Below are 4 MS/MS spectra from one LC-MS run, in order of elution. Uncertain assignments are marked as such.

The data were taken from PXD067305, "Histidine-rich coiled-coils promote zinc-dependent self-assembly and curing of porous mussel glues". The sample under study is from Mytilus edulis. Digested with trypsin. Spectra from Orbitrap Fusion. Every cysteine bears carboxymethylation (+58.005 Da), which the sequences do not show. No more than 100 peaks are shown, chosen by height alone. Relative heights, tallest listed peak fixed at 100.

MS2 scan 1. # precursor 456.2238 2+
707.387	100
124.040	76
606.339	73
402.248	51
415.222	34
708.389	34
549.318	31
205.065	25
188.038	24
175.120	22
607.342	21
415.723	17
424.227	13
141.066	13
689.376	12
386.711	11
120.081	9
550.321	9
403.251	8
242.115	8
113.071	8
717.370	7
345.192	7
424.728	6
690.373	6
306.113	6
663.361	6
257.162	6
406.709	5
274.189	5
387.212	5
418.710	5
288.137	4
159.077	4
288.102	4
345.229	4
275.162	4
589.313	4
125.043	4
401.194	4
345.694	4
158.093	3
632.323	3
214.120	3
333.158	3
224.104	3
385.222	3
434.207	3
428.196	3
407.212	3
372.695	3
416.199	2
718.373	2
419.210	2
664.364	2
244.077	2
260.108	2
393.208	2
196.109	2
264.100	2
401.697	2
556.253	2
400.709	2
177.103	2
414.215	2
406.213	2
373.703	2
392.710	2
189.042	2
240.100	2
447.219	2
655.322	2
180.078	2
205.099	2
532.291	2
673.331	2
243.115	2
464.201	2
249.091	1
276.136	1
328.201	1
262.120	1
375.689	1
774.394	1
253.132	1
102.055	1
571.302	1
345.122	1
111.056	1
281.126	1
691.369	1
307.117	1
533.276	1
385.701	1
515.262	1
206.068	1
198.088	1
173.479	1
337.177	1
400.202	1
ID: GM[+15.9949]TGFGAVR - confident
Matched peaks: 707.39 y7 | 606.34 y6 | 402.25 y4 | 708.39 y7 isotope | 549.32 y5 | 205.07 b2 | 175.12 y1 | 607.34 y6 isotope | 424.23 p-CH4SO^2 | 141.07 b2-CH4SO | 689.38 y7-H2O | 120.08 Imm-F | 550.32 y5 isotope | 403.25 y4 isotope | 242.12 b3-CH4SO | 345.19 y7-H2O^2 | 424.73 p-CH4SO^2 isotope | 690.37 y7-H2O isotope | 306.11 b3 | 257.16 y2-NH3 | 274.19 y2 | 418.71 y8-H2O^2 | 159.08 int TG | 288.10 b3-H2O | 345.23 y3 | 275.16 y5^2 | 589.31 y6-NH3 | 345.69 y7-H2O^2 isotope | 158.09 y1-NH3 | 333.16 int GFGA | 385.22 y4-NH3 | 419.21 y8-H2O^2 isotope | 177.10 int GF-CO | 447.22 p-H2O^2 | 205.10 int GF | 532.29 y5-NH3 | 673.33 b8-CH4SO | 249.09 int M[+15.9949]T | 276.14 int FGA | 328.20 y3-NH3 | 262.12 int GFG | 345.12 b4-H2O | 307.12 b3 isotope | 206.07 b2 isotope

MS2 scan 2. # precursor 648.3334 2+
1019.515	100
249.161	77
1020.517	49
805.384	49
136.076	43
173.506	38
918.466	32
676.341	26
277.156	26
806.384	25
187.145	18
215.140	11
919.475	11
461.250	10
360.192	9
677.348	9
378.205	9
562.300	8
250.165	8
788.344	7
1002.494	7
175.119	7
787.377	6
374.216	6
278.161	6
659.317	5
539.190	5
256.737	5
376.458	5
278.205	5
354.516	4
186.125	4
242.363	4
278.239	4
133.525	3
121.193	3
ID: YITLENTSAQR - confident
Matched peaks: 1019.52 y9 | 249.16 a2 | 1020.52 y9 isotope | 805.38 y7 | 136.08 Imm-Y | 918.47 y8 | 676.34 y6 | 277.16 b2 | 806.38 y7 isotope | 187.15 int IT-CO | 215.14 int IT | 919.48 y8 isotope | 461.25 y4 | 360.19 b3-H2O | 677.35 y6 isotope | 378.21 b3 | 562.30 y5 | 250.17 a2 isotope | 1002.49 y9-NH3 | 175.12 y1 | 787.38 y7-H2O | 374.22 y3 | 278.16 b2 isotope | 659.32 y6-NH3

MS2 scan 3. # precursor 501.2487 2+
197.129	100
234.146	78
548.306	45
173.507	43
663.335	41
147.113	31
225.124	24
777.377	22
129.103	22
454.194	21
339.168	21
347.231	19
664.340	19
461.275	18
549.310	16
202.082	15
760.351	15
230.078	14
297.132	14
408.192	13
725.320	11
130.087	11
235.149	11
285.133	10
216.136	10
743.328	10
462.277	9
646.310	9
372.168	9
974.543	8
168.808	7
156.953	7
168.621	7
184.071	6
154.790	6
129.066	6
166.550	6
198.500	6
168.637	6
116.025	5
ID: [-17.0265]-QLNDSNLSK - confident
Matched peaks: 197.13 a2 | 234.15 y2 | 548.31 y5 | 663.34 y6 | 147.11 y1 | 225.12 b2 | 777.38 y7 | 129.10 y1-H2O | 454.19 b4 | 339.17 b3 | 347.23 y3 | 664.34 y6 isotope | 461.28 y4 | 549.31 y5 isotope | 202.08 int SN | 760.35 y7-NH3 | 230.08 int ND | 130.09 y1-NH3 | 235.15 y2 isotope | 216.14 y2-H2O | 462.28 y4 isotope | 646.31 y6-NH3 | 184.07 int SN-H2O

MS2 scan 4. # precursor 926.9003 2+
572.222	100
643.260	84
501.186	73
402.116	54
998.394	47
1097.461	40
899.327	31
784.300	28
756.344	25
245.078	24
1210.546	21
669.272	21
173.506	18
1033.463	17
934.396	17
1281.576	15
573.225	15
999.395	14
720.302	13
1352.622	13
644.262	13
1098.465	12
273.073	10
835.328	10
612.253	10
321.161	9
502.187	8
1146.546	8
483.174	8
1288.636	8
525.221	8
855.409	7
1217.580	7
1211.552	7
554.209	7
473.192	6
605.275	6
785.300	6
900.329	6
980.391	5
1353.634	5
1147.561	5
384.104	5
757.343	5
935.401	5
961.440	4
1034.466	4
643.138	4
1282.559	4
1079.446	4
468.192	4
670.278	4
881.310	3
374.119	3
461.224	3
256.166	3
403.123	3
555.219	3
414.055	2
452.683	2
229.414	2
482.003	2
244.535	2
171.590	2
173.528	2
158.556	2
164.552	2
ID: [+42.0106]-DEDVAAIVIDNGSGM[+15.9949]CK - possible; [+42.0106]-DEDVAALVIDNGSGM[+15.9949]CK - possible
Matched peaks (top candidate): 572.22 b5 | 643.26 b6 | 501.19 b4 | 402.12 b3 | 998.39 y9 | 1097.46 y10 | 756.34 b7 | 245.08 int ED | 1210.55 y11 | 1033.46 y10-CH4SO | 934.40 y9-CH4SO | 1281.58 y12 | 573.23 b5 isotope | 999.40 y9 isotope | 1352.62 y13 | 644.26 b6 isotope | 1098.47 y10 isotope | 502.19 b4 isotope | 1146.55 y11-CH4SO | 483.17 b4-H2O | 855.41 b8 | 1217.58 y12-CH4SO | 1211.55 y11 isotope | 554.21 b5-H2O | 473.19 a4 | 980.39 y9-H2O | 1353.63 y13 isotope | 384.10 b3-H2O | 757.34 b7 isotope | 935.40 y9-CH4SO isotope | 1034.47 y10-CH4SO isotope | 1079.45 y10-H2O | 374.12 a3 | 256.17 int AAI | 403.12 b3 isotope